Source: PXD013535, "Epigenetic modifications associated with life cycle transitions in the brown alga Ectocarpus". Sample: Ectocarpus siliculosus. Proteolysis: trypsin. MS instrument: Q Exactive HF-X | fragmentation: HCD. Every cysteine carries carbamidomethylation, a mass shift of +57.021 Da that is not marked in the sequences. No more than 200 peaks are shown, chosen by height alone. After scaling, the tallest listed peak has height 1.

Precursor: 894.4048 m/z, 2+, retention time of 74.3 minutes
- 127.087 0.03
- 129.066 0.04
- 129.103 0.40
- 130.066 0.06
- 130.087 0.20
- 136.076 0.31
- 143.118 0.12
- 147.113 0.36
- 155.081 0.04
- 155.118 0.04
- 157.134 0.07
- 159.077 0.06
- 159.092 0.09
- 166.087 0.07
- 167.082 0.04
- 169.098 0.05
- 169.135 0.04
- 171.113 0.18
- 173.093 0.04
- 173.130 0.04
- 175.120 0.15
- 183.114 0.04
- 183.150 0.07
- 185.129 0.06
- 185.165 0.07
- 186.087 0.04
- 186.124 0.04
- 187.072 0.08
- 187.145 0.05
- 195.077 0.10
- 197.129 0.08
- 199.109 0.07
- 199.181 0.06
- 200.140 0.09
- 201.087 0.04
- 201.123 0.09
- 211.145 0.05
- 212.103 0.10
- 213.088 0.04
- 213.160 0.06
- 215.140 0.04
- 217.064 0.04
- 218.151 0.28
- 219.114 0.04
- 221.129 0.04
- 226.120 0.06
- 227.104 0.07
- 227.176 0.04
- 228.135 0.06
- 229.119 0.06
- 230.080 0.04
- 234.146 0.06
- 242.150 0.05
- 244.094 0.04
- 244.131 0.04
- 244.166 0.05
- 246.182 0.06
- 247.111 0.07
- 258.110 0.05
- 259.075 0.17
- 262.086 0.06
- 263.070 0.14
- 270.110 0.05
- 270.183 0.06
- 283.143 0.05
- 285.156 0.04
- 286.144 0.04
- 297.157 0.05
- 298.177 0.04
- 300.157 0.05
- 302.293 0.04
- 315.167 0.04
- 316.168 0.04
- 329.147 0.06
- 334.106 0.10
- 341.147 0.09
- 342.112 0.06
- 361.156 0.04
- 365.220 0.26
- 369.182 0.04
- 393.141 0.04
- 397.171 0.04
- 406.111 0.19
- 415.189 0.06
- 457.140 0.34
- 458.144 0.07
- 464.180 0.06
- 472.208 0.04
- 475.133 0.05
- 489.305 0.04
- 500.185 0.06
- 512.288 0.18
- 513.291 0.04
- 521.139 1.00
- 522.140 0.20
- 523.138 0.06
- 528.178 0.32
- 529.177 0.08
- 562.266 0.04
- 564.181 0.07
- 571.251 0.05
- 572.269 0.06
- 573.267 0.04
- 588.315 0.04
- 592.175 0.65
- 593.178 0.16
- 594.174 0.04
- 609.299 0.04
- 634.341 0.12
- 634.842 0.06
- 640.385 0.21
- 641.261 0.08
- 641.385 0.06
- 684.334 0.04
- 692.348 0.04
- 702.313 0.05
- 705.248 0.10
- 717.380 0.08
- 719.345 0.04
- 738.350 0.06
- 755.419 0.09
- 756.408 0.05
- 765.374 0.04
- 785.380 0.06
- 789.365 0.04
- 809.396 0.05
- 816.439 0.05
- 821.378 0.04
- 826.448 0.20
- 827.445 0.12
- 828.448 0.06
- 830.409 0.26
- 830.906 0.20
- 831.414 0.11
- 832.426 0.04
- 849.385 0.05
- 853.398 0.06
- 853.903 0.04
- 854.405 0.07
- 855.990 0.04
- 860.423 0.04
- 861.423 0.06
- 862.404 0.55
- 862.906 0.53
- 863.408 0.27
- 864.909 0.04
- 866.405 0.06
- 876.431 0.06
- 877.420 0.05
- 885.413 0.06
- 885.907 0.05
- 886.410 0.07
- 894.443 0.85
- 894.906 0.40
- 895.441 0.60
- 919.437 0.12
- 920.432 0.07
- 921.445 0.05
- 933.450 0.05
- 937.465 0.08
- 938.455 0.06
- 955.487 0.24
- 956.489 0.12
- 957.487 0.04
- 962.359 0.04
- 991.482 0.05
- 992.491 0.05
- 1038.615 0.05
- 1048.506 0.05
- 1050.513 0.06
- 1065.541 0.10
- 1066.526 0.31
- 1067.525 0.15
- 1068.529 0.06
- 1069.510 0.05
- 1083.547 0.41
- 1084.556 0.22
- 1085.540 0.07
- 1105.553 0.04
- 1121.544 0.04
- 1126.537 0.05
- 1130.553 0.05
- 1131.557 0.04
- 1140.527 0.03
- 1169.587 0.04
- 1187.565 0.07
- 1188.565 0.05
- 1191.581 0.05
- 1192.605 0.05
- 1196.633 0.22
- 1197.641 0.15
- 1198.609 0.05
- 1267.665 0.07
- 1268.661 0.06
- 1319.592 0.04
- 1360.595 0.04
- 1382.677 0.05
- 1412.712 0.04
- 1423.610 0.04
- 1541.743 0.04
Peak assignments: 147.113 y1, 218.151 y2, 365.220 y3, 512.288 y4, 640.385 y5, 755.419 y6, 826.448 y7, 955.487 y8, 1083.547 y9, 1196.633 y10, 1267.665 y11, 634.341 y11++, 765.374 y13++, 259.075 b2, 406.111 b3, 521.139 b4, 592.175 b5, 962.359 b8, 129.103 y1-H2O, 130.087 y1-NH3, 200.140 y2-H2O, 201.123 y2-NH3, 938.455 y8-NH3, 1065.541 y9-H2O, 1066.526 y9-NH3, 195.077 b2-CH4SO, 342.112 b3-CH4SO, 457.140 b4-CH4SO, 528.178 b5-CH4SO, 641.261 b6-CH4SO, 564.181 a5, 862.404 prec-CH4SO++, 157.134 int AI-CO, 159.077 int DA-CO, 173.093 int EA-CO, 185.129 int AI, 187.072 int DA, 201.087 int EA, 219.114 int FA, 242.150 int IQ, 244.131 int DK, 258.110 int QE, 263.070 int M(ox)D, 300.157 int DAI, 315.167 int ADK, 329.147 int QEA, 334.106 int M(ox)DA, 458.144 b4-CH4SO iso1, 513.291 y4 iso1, 522.140 b4 iso1, 529.177 b5-CH4SO iso1, 593.178 b5 iso1, 634.842 y11++ iso1, 641.385 y5 iso1, 827.445 y7 iso1, 828.448 y7 iso2, 862.906 prec-CH4SO++ iso1, 863.408 prec-CH4SO++ iso2, 956.489 y8 iso1, 957.487 y8 iso2, 1067.525 y9-NH3 iso1, 1068.529 y9-NH3 iso2, 1084.556 y9 iso1, 1197.641 y10 iso1, 1268.661 y11 iso1
First choice: (pyro)-QM(ox)M(ox)DAIQEADKFFAK
Match confidence: secure, 99%
Close rivals: nothing close
Calculated monoisotopic mass: 1786.7906 Da | Mass error: +2.5 ppm | Matched intensity: 53% | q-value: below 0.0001 | Stretches of unproven order: Q1-M2